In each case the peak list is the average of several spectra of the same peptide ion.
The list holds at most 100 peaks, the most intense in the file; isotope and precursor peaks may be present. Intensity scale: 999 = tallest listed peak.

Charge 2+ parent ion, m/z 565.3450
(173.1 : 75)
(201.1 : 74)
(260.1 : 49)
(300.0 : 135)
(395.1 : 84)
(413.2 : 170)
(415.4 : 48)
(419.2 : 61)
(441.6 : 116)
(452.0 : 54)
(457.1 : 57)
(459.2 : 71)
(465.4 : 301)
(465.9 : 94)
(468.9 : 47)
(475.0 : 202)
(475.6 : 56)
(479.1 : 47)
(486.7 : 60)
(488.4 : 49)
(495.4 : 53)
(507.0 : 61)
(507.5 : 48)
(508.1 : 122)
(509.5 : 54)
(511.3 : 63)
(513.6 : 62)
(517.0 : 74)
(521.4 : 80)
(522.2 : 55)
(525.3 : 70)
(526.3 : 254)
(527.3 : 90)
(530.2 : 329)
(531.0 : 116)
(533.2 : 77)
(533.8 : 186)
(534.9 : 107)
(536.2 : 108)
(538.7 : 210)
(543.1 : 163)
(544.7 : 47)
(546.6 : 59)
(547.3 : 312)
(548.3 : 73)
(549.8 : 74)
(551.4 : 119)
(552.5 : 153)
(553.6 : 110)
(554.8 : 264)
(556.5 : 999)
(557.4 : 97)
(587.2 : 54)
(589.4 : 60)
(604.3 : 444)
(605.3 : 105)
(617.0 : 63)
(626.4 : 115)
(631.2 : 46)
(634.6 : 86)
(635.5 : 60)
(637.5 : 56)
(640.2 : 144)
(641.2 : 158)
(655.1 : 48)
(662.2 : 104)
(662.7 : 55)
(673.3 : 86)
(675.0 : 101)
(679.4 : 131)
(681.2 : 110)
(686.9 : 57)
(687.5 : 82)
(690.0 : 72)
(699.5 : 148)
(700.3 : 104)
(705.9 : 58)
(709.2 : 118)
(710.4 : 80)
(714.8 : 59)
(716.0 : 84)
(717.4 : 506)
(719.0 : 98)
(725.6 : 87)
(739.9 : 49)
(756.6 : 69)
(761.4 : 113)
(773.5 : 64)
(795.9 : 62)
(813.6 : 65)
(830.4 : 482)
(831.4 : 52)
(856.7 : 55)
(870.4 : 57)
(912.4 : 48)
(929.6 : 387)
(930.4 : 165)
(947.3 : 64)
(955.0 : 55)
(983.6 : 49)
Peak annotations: 260.1: y2 +LK, 604.3: y5 +ENT, 717.4: y6 +I, 830.4: y7 +L, 929.6: y8 +V, 465.4: y8^2, 201.1: b2 +SI, 300.0: b3 +V, 413.2: b4 +L, 526.3: b5 +I, 870.4: b8 +ENT, 983.6: b9 +L, 587.2: y5-NH3, 173.1: a2, 556.5: p-H2O^2, 527.3: b5 M+1, 605.3: y5 M+1, 831.4: y7 M+1, 930.4: y8 M+1
Candidate peptides:
1. SIVLIENTLK [99%]
Mods: none; Molecular formula: C51H92N12O16; Monoisotopic mass: 1128.6754 Da; Matched intensity: 37%; Cleavages seen: 6 of 9; Protein: Uncharacterized transcriptional regulatory protein C757.04 (SPCC757.04, O74915); Species: Schizosaccharomyces pombe; Order not shown by the fragments: S1-I2, E6-T8

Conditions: The sample was obtained from Schizosaccharomyces pombe. For these spectra the fragmentation method was CID. Fragment tolerance: 0.5 m/z.